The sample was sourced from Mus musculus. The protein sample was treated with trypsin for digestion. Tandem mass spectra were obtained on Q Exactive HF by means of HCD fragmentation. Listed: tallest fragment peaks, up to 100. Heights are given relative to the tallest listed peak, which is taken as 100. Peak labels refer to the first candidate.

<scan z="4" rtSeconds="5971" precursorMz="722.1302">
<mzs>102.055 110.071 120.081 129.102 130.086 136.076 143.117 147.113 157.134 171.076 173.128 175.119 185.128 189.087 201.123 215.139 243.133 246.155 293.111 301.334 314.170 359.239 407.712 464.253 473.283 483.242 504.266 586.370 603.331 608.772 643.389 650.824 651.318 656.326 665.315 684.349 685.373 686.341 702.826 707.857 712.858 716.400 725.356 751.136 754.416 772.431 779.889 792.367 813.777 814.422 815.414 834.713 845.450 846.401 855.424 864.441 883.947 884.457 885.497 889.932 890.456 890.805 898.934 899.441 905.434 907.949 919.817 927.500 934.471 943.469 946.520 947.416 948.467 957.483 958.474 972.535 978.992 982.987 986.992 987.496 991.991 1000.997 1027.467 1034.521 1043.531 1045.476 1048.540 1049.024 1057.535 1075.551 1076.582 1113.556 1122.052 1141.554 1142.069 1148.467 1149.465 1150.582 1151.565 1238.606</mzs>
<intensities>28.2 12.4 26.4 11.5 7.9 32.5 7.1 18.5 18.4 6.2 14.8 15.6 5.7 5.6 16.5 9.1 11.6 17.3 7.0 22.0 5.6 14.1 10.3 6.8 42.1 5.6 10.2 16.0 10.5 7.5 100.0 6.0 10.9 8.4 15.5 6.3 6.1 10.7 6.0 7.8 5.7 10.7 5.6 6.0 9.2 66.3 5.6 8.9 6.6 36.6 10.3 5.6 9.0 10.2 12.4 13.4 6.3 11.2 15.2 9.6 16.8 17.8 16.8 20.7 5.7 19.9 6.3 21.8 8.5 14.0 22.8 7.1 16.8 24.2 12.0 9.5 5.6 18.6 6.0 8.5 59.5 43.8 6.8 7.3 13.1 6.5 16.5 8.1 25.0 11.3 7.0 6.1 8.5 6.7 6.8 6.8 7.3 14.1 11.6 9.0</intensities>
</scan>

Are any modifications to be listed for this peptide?
No reportable modification.

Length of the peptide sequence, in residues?
Peptide length = 26 residues.

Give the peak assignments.
175.119: y1
246.155: y2
359.239: y3
473.283: y4
586.370: y5
643.389: y6
772.431: y7
972.535: y9
813.777: y22(3+)
1045.476: b9
864.441: b15(2+)
907.949: b16(2+)
957.483: b17(2+)
1000.997: b18(2+)
1057.535: b19(2+)
1122.052: b20(2+)
1150.582: b21(2+)
754.416: y7-18
1076.582: y20-18(2+)
1027.467: b9-18
1141.554: b10-17
855.424: b15-18(2+)
898.934: b16-18(2+)
899.441: b16-17(2+)
948.467: b17-18(2+)
991.991: b18-18(2+)
1048.540: b19-18(2+)
1049.024: b19-17(2+)
1113.556: b20-17(2+)
1142.069: b21-17(2+)
102.055: a1
189.087: a2
157.134: internal LA-28
173.128: internal SL-28
185.128: internal LA
201.123: internal SL
215.139: internal EL-28
243.133: internal EL

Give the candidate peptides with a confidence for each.
ESTELRAEEIENRVASVSLEGLNLAR 99%

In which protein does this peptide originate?
Liprin-alpha-2 (Ppfia2, Q8BSS9), residues 672 to 697.

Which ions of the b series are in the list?
b9, b15, b16, b17, b18, b19, b20 and b21.

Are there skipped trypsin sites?
n = 2; after R6 and R13.

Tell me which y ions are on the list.
y1, y2, y3, y4, y5, y6, y7, y9 and y22.